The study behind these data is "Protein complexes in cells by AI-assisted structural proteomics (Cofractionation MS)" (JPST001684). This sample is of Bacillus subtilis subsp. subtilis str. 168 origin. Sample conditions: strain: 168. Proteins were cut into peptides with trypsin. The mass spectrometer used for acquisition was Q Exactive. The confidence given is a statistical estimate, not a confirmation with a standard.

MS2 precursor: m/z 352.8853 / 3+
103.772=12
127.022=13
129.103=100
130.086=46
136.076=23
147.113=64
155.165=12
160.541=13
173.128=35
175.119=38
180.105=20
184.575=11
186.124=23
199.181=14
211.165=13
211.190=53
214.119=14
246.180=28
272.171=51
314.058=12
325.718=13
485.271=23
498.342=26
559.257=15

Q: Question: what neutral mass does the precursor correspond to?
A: M = (m/z − 1.00728) × 3 = 1055.634 Da.

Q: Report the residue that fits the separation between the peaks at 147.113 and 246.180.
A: The observed gap, 99.067, agrees with the residue mass of valine (V), 99.068.

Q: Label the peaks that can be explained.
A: {"y1 +K": 147.11, "y2 +V": 246.18, "y3++ +V": 173.13, "b4": 485.27, "y1-H2O": 129.10, "y1-NH3": 130.09}

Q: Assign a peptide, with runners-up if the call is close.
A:
1) KLQDLNVVK - 99%

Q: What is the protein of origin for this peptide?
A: HTH-type transcriptional repressor GbsR (gbsR, P71015), residues 69 to 77.

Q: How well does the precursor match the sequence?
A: Theoretical m/z = 352.8852, thus error = +0.2 ppm.

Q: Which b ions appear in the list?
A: b4.